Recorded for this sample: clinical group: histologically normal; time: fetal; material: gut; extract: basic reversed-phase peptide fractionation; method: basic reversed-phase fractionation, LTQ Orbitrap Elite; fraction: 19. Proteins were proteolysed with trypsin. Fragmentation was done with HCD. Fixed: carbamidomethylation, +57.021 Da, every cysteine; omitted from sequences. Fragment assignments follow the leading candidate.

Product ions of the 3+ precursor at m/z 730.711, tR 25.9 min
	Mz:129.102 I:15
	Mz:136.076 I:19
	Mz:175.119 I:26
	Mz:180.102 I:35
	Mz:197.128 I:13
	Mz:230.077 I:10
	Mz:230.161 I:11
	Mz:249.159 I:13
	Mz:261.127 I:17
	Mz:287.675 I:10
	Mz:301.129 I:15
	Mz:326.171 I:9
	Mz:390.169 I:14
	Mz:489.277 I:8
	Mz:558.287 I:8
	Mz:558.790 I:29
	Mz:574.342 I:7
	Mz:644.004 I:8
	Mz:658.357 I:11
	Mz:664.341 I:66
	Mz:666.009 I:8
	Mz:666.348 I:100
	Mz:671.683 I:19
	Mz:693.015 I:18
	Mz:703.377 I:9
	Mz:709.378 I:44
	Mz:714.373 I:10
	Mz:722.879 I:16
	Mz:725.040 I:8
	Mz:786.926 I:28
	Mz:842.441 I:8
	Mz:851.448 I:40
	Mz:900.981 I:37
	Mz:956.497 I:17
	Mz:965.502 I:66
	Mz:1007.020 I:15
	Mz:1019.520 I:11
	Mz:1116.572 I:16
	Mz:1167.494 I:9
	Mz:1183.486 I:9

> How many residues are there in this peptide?
It has 17 residues.

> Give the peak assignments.
| m/z | ion |
|---|---|
| 175.119 | y1 +R |
| 230.161 | y3^2 +KR |
| 574.342 | y4 +D |
| 287.675 | y4^2 |
| 658.357 | y10^2 |
| 722.879 | y11^2 +E |
| 786.926 | y12^2 +K |
| 851.448 | y13^2 +E |
| 900.981 | y14^2 +V |
| 965.502 | y15^2 +E |
| 644.004 | y15^3 |
| 693.015 | y16^3 +M(ox) |
| 261.127 | b2 +LM(ox) |
| 390.169 | b3 +E |
| 842.441 | y13-18^2 |
| 956.497 | y15-18^2 |
| 197.128 | b2-64 |
| 326.171 | b3-64 |
| 709.378 | parent-64^3 |
| 725.040 | parent-17^3 |

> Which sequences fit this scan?
LM(ox)EVEKEKQELQDDKRR
Probability: 0.99